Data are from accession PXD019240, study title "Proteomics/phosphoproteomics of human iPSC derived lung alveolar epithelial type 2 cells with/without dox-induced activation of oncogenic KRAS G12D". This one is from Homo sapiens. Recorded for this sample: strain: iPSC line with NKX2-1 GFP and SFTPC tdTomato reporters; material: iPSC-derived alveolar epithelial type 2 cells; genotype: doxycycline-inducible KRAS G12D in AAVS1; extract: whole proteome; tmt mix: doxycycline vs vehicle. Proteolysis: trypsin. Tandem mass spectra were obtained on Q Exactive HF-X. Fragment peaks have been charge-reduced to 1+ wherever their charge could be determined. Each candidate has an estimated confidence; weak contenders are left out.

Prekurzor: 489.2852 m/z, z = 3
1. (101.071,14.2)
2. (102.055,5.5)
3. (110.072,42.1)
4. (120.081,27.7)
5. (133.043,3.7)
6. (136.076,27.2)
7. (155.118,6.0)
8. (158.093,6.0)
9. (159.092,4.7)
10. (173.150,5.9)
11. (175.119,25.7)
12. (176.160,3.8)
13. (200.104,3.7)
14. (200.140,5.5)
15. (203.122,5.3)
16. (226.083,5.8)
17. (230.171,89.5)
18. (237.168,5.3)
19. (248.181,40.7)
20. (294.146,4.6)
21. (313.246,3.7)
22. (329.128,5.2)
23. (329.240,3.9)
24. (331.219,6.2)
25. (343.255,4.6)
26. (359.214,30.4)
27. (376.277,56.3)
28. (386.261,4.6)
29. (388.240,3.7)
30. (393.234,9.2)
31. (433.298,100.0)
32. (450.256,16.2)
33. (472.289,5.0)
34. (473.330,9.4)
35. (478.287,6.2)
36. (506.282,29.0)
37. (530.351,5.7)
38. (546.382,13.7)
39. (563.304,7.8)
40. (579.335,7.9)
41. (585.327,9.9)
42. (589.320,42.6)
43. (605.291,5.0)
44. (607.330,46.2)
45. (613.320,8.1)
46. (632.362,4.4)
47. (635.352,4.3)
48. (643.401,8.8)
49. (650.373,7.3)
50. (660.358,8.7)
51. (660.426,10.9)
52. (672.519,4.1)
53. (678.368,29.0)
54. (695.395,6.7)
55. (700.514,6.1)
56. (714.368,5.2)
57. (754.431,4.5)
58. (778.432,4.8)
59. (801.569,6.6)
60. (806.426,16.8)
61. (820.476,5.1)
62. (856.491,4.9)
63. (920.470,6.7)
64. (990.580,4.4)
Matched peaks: 433.298: y2 | 230.171: cleaved tag | 376.277: y1 | 607.330: b3 | 589.320: b3-18 | 359.214: b1 | 506.282: b2 | 678.368: b4 | 120.081: imm. F | 806.426: b5 | 101.071: imm. Q | 546.382: y3 | 660.426: y4 | 643.401: y4-17 | 660.358: b4-18 | 579.335: a3 | 650.373: a4 | 920.470: b6 | 331.219: a1 | 478.287: a2 | 102.055: imm. E | 778.432: a5 | 200.104: AQ internal
Candidate sequences:
- [+229.1629]-EFTAQNLGK[+229.1629] [0.99]
Modifications: a TMT 6/10/11-plex tag on the N-terminus and a TMT 6/10/11-plex tag on K9 | Precursor error: -0.3 ppm | Protein's organism: Homo sapiens | Observed mass: 1464.834 Da | Order not shown by the fragments: none